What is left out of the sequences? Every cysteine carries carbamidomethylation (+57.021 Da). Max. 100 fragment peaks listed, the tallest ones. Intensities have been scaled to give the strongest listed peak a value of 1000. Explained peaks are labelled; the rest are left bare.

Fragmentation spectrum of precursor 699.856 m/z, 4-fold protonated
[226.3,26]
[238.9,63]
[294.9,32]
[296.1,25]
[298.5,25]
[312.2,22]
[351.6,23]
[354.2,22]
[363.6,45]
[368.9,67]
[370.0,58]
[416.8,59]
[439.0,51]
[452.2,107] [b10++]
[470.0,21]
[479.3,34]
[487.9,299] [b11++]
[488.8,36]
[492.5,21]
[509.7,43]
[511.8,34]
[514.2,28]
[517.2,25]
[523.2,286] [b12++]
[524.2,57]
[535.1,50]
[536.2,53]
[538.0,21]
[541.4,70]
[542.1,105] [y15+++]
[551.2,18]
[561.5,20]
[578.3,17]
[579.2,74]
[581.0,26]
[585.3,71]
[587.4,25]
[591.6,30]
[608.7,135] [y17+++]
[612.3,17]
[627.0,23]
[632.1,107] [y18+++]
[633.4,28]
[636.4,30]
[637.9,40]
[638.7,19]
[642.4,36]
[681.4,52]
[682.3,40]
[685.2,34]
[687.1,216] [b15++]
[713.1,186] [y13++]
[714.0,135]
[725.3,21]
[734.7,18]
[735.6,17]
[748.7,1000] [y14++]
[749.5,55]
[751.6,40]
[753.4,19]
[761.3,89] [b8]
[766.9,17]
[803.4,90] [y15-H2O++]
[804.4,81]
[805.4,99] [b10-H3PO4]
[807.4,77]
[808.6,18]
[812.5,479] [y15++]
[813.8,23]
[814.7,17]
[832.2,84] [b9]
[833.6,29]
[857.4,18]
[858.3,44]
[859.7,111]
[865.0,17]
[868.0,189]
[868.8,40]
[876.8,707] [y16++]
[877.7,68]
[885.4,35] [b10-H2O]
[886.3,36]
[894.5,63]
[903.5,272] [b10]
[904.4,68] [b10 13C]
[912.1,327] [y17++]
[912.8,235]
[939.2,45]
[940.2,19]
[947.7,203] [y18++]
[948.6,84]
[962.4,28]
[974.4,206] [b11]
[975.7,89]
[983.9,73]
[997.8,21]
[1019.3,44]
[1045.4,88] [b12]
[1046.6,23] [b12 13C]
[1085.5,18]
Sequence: LPS[Phospho]PGSAAAAAAQQADQLAALSHLLSTR (confidence 0.80) / LPSPGS[Phospho]AAAAAAQQADQLAALSHLLSTR (confidence 0.20)
Measured neutral mass: 2795.395 Da

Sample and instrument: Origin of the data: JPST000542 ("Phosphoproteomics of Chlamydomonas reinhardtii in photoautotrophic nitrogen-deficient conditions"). Phosphopeptide-enriched digests of Chlamydomonas cells analysed by LC-MS/MS on an LTQ Orbitrap. Protein digestion was performed with trypsin. Instrument of acquisition: LTQ Orbitrap. Fragment tolerance: 0.5 m/z.